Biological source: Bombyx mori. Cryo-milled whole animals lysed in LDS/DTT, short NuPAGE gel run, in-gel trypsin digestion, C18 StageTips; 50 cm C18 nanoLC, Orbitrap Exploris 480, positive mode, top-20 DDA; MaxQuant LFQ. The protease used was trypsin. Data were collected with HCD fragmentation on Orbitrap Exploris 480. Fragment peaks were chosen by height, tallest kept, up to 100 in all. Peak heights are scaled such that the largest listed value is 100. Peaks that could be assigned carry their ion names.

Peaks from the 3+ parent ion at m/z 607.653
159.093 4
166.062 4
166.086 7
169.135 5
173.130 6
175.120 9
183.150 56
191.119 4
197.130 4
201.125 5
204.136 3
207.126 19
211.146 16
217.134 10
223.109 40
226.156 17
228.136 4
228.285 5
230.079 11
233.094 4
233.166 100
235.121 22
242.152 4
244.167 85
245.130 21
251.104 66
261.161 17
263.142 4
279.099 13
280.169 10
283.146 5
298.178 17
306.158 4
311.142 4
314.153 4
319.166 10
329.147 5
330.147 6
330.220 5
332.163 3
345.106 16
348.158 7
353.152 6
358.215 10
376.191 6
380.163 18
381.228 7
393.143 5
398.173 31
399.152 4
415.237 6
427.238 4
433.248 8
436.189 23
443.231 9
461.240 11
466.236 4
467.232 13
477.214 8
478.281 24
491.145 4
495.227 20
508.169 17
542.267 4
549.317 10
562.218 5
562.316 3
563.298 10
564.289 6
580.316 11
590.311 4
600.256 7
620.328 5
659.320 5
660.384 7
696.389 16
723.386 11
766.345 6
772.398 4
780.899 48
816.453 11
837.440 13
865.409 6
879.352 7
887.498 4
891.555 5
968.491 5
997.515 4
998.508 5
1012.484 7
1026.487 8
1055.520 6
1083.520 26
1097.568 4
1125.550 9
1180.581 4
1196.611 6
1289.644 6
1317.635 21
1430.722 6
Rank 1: unknown
Measured neutral mass: 1819.937 Da